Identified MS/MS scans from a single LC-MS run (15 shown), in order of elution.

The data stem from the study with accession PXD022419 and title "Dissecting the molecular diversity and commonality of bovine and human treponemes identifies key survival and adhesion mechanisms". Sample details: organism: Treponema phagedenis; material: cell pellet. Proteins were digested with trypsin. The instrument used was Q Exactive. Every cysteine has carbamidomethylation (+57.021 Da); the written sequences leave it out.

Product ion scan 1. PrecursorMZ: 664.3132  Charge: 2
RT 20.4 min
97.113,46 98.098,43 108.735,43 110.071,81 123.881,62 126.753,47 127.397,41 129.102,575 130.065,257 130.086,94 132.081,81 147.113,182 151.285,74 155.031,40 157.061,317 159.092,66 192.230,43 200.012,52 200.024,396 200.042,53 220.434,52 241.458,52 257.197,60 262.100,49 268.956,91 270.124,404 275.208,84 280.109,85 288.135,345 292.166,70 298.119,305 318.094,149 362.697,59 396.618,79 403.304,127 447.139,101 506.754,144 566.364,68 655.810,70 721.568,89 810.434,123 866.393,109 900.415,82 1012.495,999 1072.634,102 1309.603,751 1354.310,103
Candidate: EWSDDEYKKK (confidence 99%)
Calculated monoisotopic mass: 1326.6092 Da; Backbone bonds with an ion: 6 of 9
Fragment assignments:
129.102 y1-H2O
130.086 y1-NH3
147.113 y1
159.092 immonium W
257.197 y2-H2O
275.208 y2
288.135 a2
298.119 b2-H2O
318.094 SDD internal
403.304 y3
447.139 SDDE internal
506.754 y8++
566.364 y4
810.434 y6
1012.495 y8

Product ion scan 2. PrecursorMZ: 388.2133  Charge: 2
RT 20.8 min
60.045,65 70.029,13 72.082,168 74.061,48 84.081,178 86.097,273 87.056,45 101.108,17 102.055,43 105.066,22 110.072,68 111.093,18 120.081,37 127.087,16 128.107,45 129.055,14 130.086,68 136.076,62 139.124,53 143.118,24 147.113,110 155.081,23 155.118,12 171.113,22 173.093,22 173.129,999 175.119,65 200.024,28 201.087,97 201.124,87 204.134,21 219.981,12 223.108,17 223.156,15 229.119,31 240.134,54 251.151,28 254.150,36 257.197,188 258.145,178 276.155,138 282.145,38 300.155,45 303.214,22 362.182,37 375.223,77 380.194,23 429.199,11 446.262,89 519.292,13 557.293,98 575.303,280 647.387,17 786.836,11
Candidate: SIEAVEK (confidence 98%)
Calculated monoisotopic mass: 774.4123 Da; Backbone bonds with an ion: 5 of 6
Fragment assignments:
60.045 a1
72.082 immonium V
84.081 immonium K-NH3
86.097 immonium L/I
101.108 immonium K
102.055 immonium E
130.086 y1-NH3
143.118 AV-CO internal
147.113 y1
171.113 AV internal
173.093 EA-CO internal
173.129 a2
201.087 EA internal
201.124 b2
229.119 VE internal
258.145 y2-H2O
276.155 y2
282.145 EAV-H2O internal
300.155 EAV internal
375.223 y3
429.199 EAVE internal
446.262 y4
557.293 y5-H2O
575.303 y5

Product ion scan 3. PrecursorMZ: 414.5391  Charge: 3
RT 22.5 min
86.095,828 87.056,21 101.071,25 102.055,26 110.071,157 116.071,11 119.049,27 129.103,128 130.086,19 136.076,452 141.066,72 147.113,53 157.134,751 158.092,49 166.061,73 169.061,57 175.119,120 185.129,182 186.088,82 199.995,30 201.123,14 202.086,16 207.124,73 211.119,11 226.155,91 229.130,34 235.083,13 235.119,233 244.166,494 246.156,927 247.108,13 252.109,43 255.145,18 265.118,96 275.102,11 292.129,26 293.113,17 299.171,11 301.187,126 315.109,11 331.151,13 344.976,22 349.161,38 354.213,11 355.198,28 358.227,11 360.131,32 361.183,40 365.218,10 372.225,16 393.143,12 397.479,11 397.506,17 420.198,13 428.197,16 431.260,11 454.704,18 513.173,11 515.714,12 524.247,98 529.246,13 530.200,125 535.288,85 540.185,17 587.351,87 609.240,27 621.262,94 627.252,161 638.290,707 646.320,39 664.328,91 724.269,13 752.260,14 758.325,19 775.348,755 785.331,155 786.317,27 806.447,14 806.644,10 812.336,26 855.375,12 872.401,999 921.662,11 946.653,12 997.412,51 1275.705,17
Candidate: ALANPHNYDAR (confidence 99%)
Calculated monoisotopic mass: 1240.5949 Da; Backbone bonds with an ion: 8 of 10
Fragment assignments:
86.095 immonium L/I
87.056 immonium N
110.071 immonium H
136.076 immonium Y
157.134 a2
158.092 y1-NH3
175.119 y1
185.129 b2
186.088 AN internal
207.124 PH-CO internal
229.130 y2-NH3
235.119 PH internal
246.156 y2
252.109 HN internal
299.171 LAN internal
349.161 NPH internal
361.183 y3
393.143 NYD internal
420.198 ANPH internal
524.247 y4
529.246 y9++
530.200 HNYD internal
621.262 y5-NH3
627.252 PHNYD internal
638.290 y5
758.325 y6-NH3
775.348 y6
855.375 y7-NH3
872.401 y7

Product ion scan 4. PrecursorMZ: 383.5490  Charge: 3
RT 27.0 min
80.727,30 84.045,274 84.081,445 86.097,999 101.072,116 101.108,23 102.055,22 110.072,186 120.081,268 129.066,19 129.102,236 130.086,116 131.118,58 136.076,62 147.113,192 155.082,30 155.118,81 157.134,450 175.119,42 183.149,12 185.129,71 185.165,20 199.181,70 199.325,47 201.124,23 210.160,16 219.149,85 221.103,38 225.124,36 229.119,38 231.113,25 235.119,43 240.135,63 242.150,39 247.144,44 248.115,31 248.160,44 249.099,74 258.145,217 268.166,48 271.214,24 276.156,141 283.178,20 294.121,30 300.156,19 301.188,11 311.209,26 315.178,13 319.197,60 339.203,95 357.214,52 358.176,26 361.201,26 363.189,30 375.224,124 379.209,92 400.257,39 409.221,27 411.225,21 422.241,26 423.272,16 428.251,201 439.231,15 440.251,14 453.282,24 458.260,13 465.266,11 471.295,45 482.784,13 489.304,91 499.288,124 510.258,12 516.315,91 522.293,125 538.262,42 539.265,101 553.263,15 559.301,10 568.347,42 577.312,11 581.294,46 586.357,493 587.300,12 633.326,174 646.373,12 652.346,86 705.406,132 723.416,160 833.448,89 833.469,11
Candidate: KVEAAQFVEK (confidence 99%)
Calculated monoisotopic mass: 1147.6237 Da; Backbone bonds with an ion: 7 of 9
Fragment assignments:
84.045 immonium E-H2O
84.081 immonium K-NH3
101.072 immonium Q
101.108 a1
102.055 immonium E
120.081 immonium F
129.102 y1-H2O
130.086 y1-NH3
147.113 y1
210.160 b2-H2O
258.145 y2-H2O
276.156 y2
300.156 VEA internal
339.203 b3-H2O
357.214 b3
361.201 y6++
375.224 y3
400.257 a4
411.225 b4-NH3
428.251 b4
471.295 a5
499.288 b5
522.293 y4
633.326 y5-NH3
Likely interfering peptide: AIIQHPGIATK (3+, m/z 383.56): b2 185.129, y2 248.160, y3 319.197, y5 489.304, y6 586.357, y7 723.416

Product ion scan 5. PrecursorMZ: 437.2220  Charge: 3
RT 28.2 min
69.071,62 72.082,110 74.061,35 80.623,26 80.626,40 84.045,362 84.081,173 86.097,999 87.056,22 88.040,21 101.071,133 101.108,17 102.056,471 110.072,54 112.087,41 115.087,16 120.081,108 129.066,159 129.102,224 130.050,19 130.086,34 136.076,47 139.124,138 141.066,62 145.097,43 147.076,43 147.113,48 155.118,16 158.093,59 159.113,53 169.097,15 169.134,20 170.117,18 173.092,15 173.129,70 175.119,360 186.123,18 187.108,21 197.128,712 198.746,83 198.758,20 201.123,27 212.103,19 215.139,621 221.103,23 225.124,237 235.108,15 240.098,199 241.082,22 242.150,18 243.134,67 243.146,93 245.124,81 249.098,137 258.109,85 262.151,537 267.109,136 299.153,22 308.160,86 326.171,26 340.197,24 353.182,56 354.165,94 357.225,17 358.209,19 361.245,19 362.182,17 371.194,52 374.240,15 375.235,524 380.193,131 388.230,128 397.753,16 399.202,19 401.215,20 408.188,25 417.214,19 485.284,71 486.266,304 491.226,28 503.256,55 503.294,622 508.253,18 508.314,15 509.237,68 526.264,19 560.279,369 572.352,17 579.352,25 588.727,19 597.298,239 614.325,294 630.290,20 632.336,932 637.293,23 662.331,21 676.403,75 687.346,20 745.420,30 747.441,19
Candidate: EHIEQIGDNVR (confidence 99%)
Calculated monoisotopic mass: 1308.6422 Da; Backbone bonds with an ion: 8 of 10
Fragment assignments:
72.082 immonium V
84.045 immonium E-H2O
86.097 immonium L/I
87.056 immonium N
88.040 immonium D
101.071 immonium Q
102.056 a1
110.072 immonium H
112.087 immonium R-NH3
158.093 y1-NH3
175.119 y1
249.098 b2-H2O
267.109 b2
353.182 IEQ-H2O internal
362.182 b3-H2O
371.194 IEQ internal
380.193 b3
388.230 y3
401.215 y7++
491.226 b4-H2O
503.256 y4
508.253 HIEQ internal
509.237 b4
560.279 y5
637.293 b5

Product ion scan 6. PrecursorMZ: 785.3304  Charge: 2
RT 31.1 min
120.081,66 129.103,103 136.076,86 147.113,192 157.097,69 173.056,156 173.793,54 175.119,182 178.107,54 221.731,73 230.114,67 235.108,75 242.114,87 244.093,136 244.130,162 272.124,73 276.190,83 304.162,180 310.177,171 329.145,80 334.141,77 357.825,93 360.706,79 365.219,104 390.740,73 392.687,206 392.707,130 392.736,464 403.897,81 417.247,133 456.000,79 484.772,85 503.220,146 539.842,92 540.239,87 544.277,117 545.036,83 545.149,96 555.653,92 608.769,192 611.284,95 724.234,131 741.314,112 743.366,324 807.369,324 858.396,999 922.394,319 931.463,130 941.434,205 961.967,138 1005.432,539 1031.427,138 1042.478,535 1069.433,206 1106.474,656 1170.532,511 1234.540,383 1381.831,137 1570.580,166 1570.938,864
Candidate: DGVGATM(ox)DNM(ox)ELER (confidence 99%)
Calculated monoisotopic mass: 1568.6447 Da; Backbone bonds with an ion: 9 of 13
Fragment assignments:
173.056 b2
175.119 y1
244.130 a3
272.124 b3
304.162 y2
329.145 b4
417.247 y3
743.366 y6-CH4SO
807.369 y6
858.396 y7-CH4SO
922.394 y7
1005.432 y8-CH4SO
1069.433 y8
1106.474 y9-CH4SO
1234.540 y11-CH4SO

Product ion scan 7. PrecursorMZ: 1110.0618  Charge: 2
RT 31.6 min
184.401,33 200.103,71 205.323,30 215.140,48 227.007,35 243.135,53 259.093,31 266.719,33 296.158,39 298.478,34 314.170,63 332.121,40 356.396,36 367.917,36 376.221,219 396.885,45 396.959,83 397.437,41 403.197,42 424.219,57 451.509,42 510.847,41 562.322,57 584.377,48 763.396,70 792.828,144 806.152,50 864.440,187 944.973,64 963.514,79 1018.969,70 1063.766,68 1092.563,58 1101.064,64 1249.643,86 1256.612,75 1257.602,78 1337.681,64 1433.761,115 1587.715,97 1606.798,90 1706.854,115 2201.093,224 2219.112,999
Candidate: ELAQATGDGKDAVVTSNSVTQK (confidence 90%)
Calculated monoisotopic mass: 2218.1077 Da; Backbone bonds with an ion: 9 of 21
Fragment assignments:
215.140 a2
243.135 b2
296.158 b3-H2O
314.170 b3
376.221 y3
424.219 b4-H2O
562.322 y5
763.396 y7
864.440 y8
944.973 y19-NH3++
963.514 y9
1101.064 p-H2O++
1256.612 b13
1337.681 b14-H2O
1433.761 y14
1706.854 y17
2219.112 p

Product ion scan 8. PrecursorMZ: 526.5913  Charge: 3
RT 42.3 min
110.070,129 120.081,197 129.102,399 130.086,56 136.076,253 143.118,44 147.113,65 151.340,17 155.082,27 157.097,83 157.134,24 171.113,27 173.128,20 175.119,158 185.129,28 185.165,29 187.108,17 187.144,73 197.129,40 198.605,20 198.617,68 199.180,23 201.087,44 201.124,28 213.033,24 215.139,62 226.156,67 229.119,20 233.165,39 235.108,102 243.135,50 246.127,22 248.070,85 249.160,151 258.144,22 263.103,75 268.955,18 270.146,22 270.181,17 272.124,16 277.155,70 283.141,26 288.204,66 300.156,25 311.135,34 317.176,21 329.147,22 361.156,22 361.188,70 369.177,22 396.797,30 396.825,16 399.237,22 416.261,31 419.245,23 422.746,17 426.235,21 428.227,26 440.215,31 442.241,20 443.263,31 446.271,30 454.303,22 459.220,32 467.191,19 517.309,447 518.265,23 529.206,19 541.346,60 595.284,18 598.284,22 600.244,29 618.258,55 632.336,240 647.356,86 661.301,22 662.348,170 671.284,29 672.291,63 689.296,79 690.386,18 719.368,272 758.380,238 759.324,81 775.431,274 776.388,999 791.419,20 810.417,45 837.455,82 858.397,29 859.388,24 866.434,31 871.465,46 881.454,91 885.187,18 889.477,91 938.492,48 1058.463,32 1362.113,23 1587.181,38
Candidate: SCIEGAALGSDTQLR (confidence 99%)
Calculated monoisotopic mass: 1576.7515 Da; Backbone bonds with an ion: 11 of 14
Fragment assignments:
143.118 LG-CO internal
157.134 AL-CO internal
171.113 LG internal
175.119 y1
185.129 AL internal
215.139 IE-CO internal
243.135 IE internal
248.070 b2
258.144 LGS internal
288.204 y2
300.156 IEG internal
329.147 EGAA internal
361.156 b3
399.237 y3-NH3
416.261 y3
517.309 y4
529.206 b5-H2O
600.244 b6-H2O
618.258 b6
632.336 y5
661.301 a7
671.284 b7-H2O
689.296 b7
719.368 y6
758.380 y7-H2O
776.388 y7
859.388 b9
871.465 y8-H2O
889.477 y8
Likely interfering peptide: LYLSEGTIR (2+, m/z 526.29): b2 277.155, y4 446.271, y6 662.348, y7 775.431, y8 938.492

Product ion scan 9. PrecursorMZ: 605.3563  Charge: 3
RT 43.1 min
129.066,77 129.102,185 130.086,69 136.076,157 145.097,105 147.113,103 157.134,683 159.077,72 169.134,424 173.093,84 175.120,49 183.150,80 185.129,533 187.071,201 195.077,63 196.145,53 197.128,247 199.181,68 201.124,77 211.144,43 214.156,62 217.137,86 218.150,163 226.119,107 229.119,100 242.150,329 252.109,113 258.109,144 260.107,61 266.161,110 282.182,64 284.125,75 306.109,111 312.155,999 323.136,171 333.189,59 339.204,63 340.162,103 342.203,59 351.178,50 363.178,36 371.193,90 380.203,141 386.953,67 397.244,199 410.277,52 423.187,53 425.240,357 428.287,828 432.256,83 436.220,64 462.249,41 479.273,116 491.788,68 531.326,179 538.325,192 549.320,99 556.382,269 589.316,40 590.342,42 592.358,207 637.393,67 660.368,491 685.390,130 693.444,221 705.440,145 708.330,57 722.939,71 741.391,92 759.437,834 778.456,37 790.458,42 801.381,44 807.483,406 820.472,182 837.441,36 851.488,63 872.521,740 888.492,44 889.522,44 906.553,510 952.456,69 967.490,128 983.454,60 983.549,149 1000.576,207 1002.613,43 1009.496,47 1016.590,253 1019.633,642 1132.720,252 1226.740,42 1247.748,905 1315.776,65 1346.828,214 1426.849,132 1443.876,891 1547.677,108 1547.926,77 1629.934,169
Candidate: LAGEPVDILVNHKPIAK (confidence 99%)
Calculated monoisotopic mass: 1813.0462 Da; Backbone bonds with an ion: 14 of 16
Fragment assignments:
129.066 AG internal
129.102 y1-H2O
130.086 y1-NH3
147.113 y1
157.134 a2
159.077 GE-CO internal
169.134 PV-CO internal
183.150 PI-CO internal
185.129 b2
187.071 GE internal
197.128 PV internal
201.124 y2-NH3
211.144 PI internal
214.156 a3
218.150 y2
229.119 DI internal
242.150 b3
252.109 NH internal
258.109 AGE internal
266.161 HK internal
282.182 PIA internal
284.125 GEP internal
312.155 PVD internal
342.203 DIL internal
351.178 VNH internal
371.193 b4
380.203 NHK internal
410.277 y4-H2O
425.240 PVDI internal
428.287 y4
479.273 VNHK internal
538.325 PVDIL internal
556.382 y5
637.393 PVDILV internal
693.444 y6
790.458 y7-NH3
807.483 y7
889.522 y8-NH3
906.553 y8
1002.613 y9-NH3
1019.633 y9
1132.720 y10
1247.748 y11
1346.828 y12
1426.849 y13-NH3
1443.876 y13
1629.934 y15

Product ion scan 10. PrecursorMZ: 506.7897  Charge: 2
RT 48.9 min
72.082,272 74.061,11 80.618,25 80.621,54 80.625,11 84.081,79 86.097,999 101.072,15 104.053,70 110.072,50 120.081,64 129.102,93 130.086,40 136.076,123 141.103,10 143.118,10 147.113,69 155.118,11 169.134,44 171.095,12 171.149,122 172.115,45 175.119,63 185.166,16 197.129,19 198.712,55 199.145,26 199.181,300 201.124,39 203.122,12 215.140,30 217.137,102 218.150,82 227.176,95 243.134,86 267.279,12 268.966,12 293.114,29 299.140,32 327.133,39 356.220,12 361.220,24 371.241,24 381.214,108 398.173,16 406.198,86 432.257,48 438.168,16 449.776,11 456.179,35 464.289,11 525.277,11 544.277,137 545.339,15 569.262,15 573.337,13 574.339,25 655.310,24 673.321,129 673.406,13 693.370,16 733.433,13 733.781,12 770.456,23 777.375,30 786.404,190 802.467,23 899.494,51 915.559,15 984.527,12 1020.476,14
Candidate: LLIEYYAK (confidence 99%)
Calculated monoisotopic mass: 1011.5641 Da; Backbone bonds with an ion: 7 of 7
Fragment assignments:
84.081 immonium K-NH3
86.097 immonium L/I
129.102 y1-H2O
130.086 y1-NH3
136.076 immonium Y
147.113 y1
199.181 a2
201.124 y2-NH3
215.140 IE-CO internal
218.150 y2
227.176 b2
243.134 IE internal
293.114 EY internal
299.140 YY-CO internal
327.133 YY internal
356.220 LIE internal
381.214 y3
398.173 YYA internal
406.198 IEY internal
438.168 EYY-H2O internal
456.179 EYY internal
544.277 y4
569.262 IEYY internal
655.310 y5-H2O
673.321 y5
786.404 y6
899.494 y7

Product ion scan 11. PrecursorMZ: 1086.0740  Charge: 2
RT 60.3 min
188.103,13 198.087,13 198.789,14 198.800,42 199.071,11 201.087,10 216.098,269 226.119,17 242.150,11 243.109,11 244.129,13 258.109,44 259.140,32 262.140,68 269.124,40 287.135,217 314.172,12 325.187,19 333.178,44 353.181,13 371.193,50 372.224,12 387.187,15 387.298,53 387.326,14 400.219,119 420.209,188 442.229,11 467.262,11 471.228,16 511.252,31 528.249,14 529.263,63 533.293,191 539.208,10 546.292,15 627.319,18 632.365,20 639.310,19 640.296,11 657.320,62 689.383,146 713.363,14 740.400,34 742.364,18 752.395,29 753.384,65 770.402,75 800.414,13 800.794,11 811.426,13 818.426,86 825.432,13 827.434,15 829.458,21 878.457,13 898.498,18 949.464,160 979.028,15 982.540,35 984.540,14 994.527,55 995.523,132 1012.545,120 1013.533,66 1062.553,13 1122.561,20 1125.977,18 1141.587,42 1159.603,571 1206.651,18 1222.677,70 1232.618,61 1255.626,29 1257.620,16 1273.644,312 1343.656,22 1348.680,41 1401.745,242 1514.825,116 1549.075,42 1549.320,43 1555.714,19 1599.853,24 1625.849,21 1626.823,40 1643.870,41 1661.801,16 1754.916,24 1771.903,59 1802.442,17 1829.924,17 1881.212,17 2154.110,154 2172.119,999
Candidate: NTAIEQLKNPIMEGVLSADK (confidence 99%)
Calculated monoisotopic mass: 2170.1304 Da; Backbone bonds with an ion: 17 of 19
Fragment assignments:
188.103 a2
198.087 b2-H2O
199.071 b2-NH3
216.098 b2
242.150 QL internal
244.129 y2-H2O
258.109 EQ internal
259.140 a3
262.140 y2
269.124 b3-H2O
287.135 b3
314.172 AIE internal
325.187 NPI internal
333.178 y3
353.181 IEQ-H2O internal
371.193 IEQ internal
372.224 a4
387.187 LSAD internal
400.219 b4
420.209 y4
442.229 AIEQ internal
471.228 PIME internal
511.252 b5-H2O
528.249 PIMEG internal
529.263 b5
533.293 y5
546.292 b10-H2O++
627.319 PIMEGV internal
632.365 y6
639.310 b6-H2O
640.296 b6-NH3
657.320 b6
689.383 y7
752.395 b7-H2O
753.384 b7-NH3
770.402 b7
800.414 y8-H2O
818.426 y8
898.498 b8
949.464 y9
994.527 b9-H2O
995.523 b9-NH3
1012.545 b9
1062.553 y10
1141.587 y11-H2O
1159.603 y11
1222.677 b11
1255.626 y12-H2O
1273.644 y12
1401.745 y13
1514.825 y14
1625.849 y15-NH3

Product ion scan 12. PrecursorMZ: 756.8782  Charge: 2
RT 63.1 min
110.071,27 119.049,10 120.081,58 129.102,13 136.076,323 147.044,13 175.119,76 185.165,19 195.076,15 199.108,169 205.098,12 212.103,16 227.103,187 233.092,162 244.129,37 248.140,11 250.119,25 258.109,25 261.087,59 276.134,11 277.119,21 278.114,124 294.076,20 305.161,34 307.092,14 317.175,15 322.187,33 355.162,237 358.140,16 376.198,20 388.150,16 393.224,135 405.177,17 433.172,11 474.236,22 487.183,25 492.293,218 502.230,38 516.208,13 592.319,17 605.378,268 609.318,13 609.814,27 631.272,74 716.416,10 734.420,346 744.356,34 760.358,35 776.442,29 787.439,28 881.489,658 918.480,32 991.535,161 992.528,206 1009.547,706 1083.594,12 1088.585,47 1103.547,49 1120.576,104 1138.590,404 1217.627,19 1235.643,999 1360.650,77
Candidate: YNPEQFEIVAFR (confidence 99%)
Calculated monoisotopic mass: 1511.7409 Da; Backbone bonds with an ion: 10 of 11
Fragment assignments:
120.081 immonium F
136.076 immonium Y
175.119 y1
199.108 PE-CO internal
212.103 NP internal
227.103 PE internal
248.140 QF-CO internal
250.119 a2
258.109 EQ internal
261.087 b2-NH3
276.134 QF internal
277.119 FE internal
278.114 b2
305.161 y2-NH3
322.187 y2
355.162 PEQ internal
358.140 b3-NH3
376.198 y3-NH3
393.224 y3
405.177 EQF internal
487.183 b4-NH3
492.293 y4
502.230 PEQF internal
605.378 y5
609.318 y10-H2O++
609.814 y10-NH3++
631.272 PEQFE internal
716.416 y6-H2O
734.420 y6
744.356 PEQFEI internal
881.489 y7
991.535 y8-H2O
992.528 y8-NH3
1009.547 y8
1120.576 y9-H2O
1138.590 y9
1217.627 y10-H2O
1235.643 y10

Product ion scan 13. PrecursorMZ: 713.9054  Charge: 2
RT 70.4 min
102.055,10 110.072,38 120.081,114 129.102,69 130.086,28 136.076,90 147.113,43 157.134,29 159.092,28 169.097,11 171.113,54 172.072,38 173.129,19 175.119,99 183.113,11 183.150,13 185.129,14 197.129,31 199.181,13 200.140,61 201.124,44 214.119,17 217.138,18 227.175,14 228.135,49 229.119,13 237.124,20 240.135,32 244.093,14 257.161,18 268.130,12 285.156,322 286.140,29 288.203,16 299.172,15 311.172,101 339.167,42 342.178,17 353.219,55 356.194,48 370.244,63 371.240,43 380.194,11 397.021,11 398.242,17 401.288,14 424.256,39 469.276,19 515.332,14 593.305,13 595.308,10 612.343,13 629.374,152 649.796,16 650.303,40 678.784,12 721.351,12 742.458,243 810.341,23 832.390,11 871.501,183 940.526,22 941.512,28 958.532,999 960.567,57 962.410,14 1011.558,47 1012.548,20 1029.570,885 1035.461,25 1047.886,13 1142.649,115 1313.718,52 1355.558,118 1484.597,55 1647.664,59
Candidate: LGNLASEINNLLR (confidence 99%)
Calculated monoisotopic mass: 1425.7940 Da; Backbone bonds with an ion: 12 of 12
Fragment assignments:
102.055 immonium E
157.134 LA-CO internal
171.113 b2
172.072 GN internal
175.119 y1
185.129 LA internal
199.181 LL-CO internal
200.140 NL-CO internal
227.175 LL internal
228.135 NL internal
257.161 a3
268.130 b3-NH3
285.156 b3
288.203 y2
299.172 NLA internal
342.178 INN internal
356.194 GNLA internal
370.244 a4
398.242 b4
401.288 y3
469.276 b5
515.332 y4
612.343 y5-NH3
629.374 y5
742.458 y6
871.501 y7
940.526 y8-H2O
941.512 y8-NH3
958.532 y8
1011.558 y9-H2O
1012.548 y9-NH3
1029.570 y9
1142.649 y10
1313.718 y12

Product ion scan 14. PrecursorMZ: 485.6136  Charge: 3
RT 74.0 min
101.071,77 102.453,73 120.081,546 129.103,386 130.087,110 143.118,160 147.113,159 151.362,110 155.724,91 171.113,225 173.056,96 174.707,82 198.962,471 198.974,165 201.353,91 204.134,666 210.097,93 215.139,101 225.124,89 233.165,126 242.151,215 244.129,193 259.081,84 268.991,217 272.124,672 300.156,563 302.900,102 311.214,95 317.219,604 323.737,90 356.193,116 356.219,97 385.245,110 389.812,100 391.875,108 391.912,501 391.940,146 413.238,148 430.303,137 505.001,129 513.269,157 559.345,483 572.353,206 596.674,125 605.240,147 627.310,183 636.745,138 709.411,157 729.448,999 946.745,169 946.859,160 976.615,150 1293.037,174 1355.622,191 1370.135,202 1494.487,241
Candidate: DGVLQNVGLELLGK (confidence 99%)
Calculated monoisotopic mass: 1453.8140 Da; Backbone bonds with an ion: 10 of 13
Fragment assignments:
101.071 immonium Q
129.103 y1-H2O
130.087 y1-NH3
147.113 y1
173.056 b2
204.134 y2
244.129 a3
272.124 b3
300.156 GLE internal
317.219 y3
356.193 LQN internal
356.219 LEL internal
413.238 GLEL internal
430.303 y4
513.269 b5
559.345 y5
627.310 b6
729.448 y7

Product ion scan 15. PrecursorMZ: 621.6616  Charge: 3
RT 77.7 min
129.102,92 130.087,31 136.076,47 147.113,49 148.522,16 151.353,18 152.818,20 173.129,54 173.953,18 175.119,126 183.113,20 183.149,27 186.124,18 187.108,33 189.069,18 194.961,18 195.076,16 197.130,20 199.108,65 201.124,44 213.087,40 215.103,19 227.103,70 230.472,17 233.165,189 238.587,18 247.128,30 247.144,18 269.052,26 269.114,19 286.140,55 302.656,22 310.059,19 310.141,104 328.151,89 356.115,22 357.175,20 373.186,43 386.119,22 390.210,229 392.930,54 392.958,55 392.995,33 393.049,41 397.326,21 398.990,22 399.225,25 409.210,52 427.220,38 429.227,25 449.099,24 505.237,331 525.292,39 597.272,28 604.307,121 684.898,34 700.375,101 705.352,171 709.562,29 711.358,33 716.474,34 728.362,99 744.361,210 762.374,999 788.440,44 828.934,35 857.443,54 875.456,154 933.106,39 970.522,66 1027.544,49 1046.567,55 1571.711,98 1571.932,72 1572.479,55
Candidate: FLPETVMGLIGTVDTNR (confidence 90%)
Calculated monoisotopic mass: 1861.9608 Da; Backbone bonds with an ion: 7 of 16
Fragment assignments:
173.129 TV-CO internal
175.119 y1
183.113 TV-H2O internal
187.108 VD-CO internal
189.069 MG internal
199.108 PE-CO internal
201.124 TV internal
215.103 VD internal
227.103 PE internal
233.165 a2
302.656 y5++
310.141 PET-H2O internal
328.151 PET internal
373.186 y3-NH3
390.210 y3
427.220 PETV internal
429.227 y8-H2O++
505.237 y4
604.307 y5
705.352 y6
744.361 y7-H2O
762.374 y7
857.443 y8-H2O
875.456 y8